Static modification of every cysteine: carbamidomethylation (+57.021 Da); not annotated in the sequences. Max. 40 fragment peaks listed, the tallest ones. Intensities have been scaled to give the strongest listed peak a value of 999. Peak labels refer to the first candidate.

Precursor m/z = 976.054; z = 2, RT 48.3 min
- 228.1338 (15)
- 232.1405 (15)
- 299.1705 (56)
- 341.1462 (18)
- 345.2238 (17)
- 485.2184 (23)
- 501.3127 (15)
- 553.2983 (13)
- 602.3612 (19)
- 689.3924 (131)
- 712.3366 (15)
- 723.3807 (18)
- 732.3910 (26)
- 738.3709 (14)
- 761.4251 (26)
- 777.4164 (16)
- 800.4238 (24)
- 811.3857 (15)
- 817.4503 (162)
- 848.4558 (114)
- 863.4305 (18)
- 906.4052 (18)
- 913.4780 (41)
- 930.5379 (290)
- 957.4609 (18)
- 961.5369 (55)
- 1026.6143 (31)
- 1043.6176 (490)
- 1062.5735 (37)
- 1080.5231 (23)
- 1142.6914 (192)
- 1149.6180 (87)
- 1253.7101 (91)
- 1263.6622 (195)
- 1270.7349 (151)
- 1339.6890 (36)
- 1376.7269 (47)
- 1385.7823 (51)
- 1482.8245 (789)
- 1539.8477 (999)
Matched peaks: 228.1338 is internal LN; 232.1405 is y2; 299.1705 is b3; 341.1462 is internal PDQ; 345.2238 is y3; 501.3127 is y5; 553.2983 is internal PDQVL; 602.3612 is y6; 689.3924 is y7; 761.4251 is y15-H2O(2+); 800.4238 is y8-NH3; 817.4503 is y8; 930.5379 is y9; 1043.6176 is y10; 1142.6914 is y11; 1253.7101 is y12-NH3; 1270.7349 is y12; 1385.7823 is y13; 1482.8245 is y14; 1539.8477 is y15
Plausible peptides:
1. ALNLGPDQVLLQSTGVIGR	confident
Share of listed intensity explained: 81%
Source protein: Arginine biosynthesis protein (A6XGV4)
Protein positions: 144-162
Neutral mass: 1950.093 Da

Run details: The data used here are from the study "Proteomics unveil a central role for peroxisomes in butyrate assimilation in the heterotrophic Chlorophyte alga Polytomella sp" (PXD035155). Organism: Polytomella sp. SAG 198.80. Recorded for this sample: strain: SAG 198.80; material: cells; medium: HBP medium with butyrate (1 gC/L); time: exponential growth phase. Peptides were generated by digestion with trypsin. Measurements were performed with Q Exactive HF as the instrument.